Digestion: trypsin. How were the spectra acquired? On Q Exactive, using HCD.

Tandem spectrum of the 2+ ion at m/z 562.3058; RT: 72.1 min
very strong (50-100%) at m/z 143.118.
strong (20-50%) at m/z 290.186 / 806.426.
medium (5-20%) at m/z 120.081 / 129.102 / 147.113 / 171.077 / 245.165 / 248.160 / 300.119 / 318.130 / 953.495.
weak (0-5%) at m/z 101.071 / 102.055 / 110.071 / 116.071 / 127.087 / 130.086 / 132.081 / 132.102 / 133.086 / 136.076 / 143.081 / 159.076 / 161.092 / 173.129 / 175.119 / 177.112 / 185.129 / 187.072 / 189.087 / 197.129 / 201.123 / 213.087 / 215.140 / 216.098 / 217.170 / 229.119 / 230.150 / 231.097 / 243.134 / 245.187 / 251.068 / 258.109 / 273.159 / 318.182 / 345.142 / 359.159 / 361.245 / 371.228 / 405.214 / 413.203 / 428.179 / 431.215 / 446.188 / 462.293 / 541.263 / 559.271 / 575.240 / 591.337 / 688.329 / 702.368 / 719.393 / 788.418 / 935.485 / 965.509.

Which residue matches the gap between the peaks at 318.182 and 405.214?
Observed 87.032, residue mass 87.032, matched to serine (S).

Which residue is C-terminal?
K, lysine.

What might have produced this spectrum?
- (+57.02)-IFSQETLTK, good, 85%

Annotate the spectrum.
143.118,a1
806.426,y7
290.186,a2
953.495,y8
120.081,imm. F
129.102,y1-H2O
248.160,y2
147.113,y1
462.293,y4
102.055,imm. E
130.086,y1-NH3
591.337,y5
216.098,int SQ
215.140,int TL
101.071,imm. Q
318.182,b2
361.245,y3
719.393,y6
446.188,int SQET
345.142,int SQE
935.485,y8-H2O
788.418,y7-H2O
230.150,y2-H2O
197.129,int TL-H2O
702.368,y6-NH3
258.109,int QE
213.087,int ET-H2O
405.214,b3
359.159,int QET
231.097,int ET

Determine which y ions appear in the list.
y1, y2, y3, y4, y5, y6, y7 and y8.